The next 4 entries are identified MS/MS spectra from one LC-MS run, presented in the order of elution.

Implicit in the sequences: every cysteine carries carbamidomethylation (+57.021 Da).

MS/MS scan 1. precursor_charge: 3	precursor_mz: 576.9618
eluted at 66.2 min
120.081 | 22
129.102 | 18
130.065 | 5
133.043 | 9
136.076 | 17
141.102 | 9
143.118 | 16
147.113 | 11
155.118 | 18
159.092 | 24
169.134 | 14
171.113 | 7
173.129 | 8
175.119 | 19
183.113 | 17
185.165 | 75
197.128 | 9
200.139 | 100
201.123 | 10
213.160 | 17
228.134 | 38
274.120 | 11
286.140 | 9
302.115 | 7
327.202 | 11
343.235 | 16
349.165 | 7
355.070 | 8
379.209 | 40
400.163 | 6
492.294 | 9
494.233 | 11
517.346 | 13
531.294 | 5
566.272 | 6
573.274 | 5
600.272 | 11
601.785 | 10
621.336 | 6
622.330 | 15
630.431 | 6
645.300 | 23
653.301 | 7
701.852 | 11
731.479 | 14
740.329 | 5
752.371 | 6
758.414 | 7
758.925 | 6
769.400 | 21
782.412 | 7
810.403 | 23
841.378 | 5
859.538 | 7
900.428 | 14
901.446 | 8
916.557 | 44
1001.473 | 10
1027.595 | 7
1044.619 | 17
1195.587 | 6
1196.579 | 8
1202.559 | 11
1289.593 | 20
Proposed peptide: NIVLSGGSTMFKDFGR
Reliability: secure, 99%
Competing matches: none
Mods: none
Monoisotopic mass: 1727.8665 Da
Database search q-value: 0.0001
Protein match: Actin-related protein 3 (DPMN_061012, A0A9D4C722)
Observed mass: 1727.864 Da
Peak labels: {"120.081": "imm F", "173.129": "LS-CO internal", "175.119": "y1", "183.113": "LS-H2O internal", "185.165": "IV-CO internal", "200.139": "a2", "201.123": "LS internal", "213.160": "IV internal", "228.134": "b2", "327.202": "b3", "379.209": "y3", "494.233": "y4", "573.274": "y10^2", "601.785": "y11^2", "622.330": "y5", "645.300": "y12^2", "752.371": "y6-NH3", "769.400": "y6", "1202.559": "y11", "1289.593": "y12"}

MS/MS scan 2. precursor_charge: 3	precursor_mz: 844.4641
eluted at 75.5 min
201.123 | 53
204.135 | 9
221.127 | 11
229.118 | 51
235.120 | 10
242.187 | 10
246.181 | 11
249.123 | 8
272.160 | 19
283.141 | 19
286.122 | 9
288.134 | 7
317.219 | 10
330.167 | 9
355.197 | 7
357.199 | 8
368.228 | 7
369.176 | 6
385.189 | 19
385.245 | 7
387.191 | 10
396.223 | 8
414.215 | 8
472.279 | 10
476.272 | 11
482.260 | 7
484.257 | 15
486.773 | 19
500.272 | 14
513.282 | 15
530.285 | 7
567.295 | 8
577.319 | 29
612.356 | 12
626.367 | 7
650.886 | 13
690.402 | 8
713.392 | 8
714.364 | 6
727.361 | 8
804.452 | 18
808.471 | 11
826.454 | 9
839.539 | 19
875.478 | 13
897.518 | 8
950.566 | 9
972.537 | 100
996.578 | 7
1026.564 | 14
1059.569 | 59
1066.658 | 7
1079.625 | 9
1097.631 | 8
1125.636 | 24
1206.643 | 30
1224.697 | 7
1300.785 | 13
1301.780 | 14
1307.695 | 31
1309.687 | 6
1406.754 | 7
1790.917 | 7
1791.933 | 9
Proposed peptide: VETGILKPGMVVTFSPANITTEVK
Reliability: secure, 99%
Competing matches: none
Mods: none
Monoisotopic mass: 2530.3717 Da
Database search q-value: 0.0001
Observed mass: 2530.370 Da
Peak labels: {"201.123": "a2", "221.127": "TF-CO internal", "229.118": "b2", "242.187": "LK internal", "246.181": "y2", "249.123": "TF internal", "272.160": "TGI internal", "283.141": "PAN internal", "286.122": "PGM internal", "330.167": "b3", "369.176": "b4-H2O", "385.189": "PGMV internal", "385.245": "TGIL internal", "387.191": "b4", "396.223": "PANI internal", "414.215": "KPGM internal", "472.279": "a5", "476.272": "y4", "482.260": "b5-H2O", "484.257": "PGMVV internal", "486.773": "y9^2", "500.272": "b5", "530.285": "y10^2", "577.319": "y5", "690.402": "y6", "804.452": "y7", "875.478": "y8", "972.537": "y9", "1026.564": "b10", "1059.569": "y10", "1125.636": "b11", "1206.643": "y11", "1224.697": "b12", "1307.695": "y12", "1406.754": "y13", "1790.917": "y17", "1791.933": "y17 13C"}

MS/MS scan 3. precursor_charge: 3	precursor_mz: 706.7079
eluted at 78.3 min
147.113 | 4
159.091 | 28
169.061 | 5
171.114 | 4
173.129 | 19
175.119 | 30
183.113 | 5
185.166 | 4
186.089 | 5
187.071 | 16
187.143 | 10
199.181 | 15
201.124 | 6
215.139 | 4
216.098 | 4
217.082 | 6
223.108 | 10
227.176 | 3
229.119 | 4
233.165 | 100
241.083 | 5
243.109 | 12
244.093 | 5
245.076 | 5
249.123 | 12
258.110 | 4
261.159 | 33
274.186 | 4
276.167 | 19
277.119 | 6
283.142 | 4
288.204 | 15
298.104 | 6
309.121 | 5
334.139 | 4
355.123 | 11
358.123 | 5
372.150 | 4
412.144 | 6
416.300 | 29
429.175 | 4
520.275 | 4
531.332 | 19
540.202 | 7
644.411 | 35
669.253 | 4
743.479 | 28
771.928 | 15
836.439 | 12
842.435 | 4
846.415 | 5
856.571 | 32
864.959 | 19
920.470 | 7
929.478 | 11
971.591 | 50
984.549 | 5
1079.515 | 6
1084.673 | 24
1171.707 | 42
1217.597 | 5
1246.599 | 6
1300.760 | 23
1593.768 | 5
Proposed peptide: LFEGEGGQESLDLVLDKLR
Reliability: secure, 99%
Competing matches: none
Mods: none
Monoisotopic mass: 2117.1004 Da
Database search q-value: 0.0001
Protein match: TROVE domain-containing protein (DPMN_100593, A0A9D4LG75)
Observed mass: 2117.102 Da
Peak labels: {"169.061": "EG-H2O internal", "173.129": "SL-CO internal", "175.119": "y1", "183.113": "SL-H2O internal", "186.089": "GQ internal", "187.071": "EG internal", "201.124": "SL internal", "217.082": "ES internal", "229.119": "LD internal", "233.165": "a2", "243.109": "GGQ internal", "244.093": "GEG internal", "249.123": "FE-CO internal", "258.110": "QE internal", "261.159": "b2", "277.119": "FE internal", "288.204": "y2", "334.139": "FEG internal", "372.150": "EGGQ internal", "416.300": "y3", "531.332": "y4", "644.411": "y5", "743.479": "y6", "771.928": "y14^2", "836.439": "y15^2", "856.571": "y7", "864.959": "y16^2", "920.470": "y17-H2O^2", "929.478": "y17^2", "971.591": "y8", "1084.673": "y9", "1171.707": "y10", "1300.760": "y11"}

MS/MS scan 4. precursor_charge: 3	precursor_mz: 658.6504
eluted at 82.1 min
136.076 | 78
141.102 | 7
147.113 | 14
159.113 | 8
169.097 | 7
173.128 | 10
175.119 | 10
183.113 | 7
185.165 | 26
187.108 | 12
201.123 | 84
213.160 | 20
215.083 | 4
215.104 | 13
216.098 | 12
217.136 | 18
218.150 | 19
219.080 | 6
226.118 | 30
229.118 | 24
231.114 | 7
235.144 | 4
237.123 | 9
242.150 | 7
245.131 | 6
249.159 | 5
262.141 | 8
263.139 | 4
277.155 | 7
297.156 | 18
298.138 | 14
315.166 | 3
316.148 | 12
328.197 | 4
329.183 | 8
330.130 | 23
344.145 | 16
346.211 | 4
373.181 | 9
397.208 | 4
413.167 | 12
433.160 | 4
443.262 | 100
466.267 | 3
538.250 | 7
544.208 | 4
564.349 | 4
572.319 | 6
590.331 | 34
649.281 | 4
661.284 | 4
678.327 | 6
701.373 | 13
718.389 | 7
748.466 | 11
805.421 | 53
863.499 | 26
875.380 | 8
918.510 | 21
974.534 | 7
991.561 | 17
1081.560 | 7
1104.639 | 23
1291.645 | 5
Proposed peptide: VDDLSMMTYLSQFPQAK
Reliability: secure, 99%
Competing matches: none
Mods: none
Monoisotopic mass: 1972.9274 Da
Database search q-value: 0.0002
Protein match: Uncharacterized protein (DPMN_118122, A0A9D4JN80)
Observed mass: 1972.929 Da
Peak labels: {"136.076": "imm Y", "147.113": "y1", "187.108": "a2", "201.123": "y2-NH3", "215.104": "b2", "216.098": "SQ internal", "218.150": "y2", "219.080": "SM internal", "226.118": "PQ internal", "229.118": "DL internal", "245.131": "FP internal", "249.159": "YL-CO internal", "277.155": "YL internal", "297.156": "PQA internal", "298.138": "DLS-H2O internal", "316.148": "DLS internal", "328.197": "y3-H2O", "329.183": "y3-NH3", "330.130": "b3", "344.145": "DDL internal", "346.211": "y3", "443.262": "y4", "590.331": "y5", "661.284": "b6", "718.389": "y6", "805.421": "y7", "918.510": "y8", "1081.560": "y9"}

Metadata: The sample was obtained from Dreissena polymorpha. Enzyme used for proteolysis: trypsin. The instrument used was Q Exactive HF.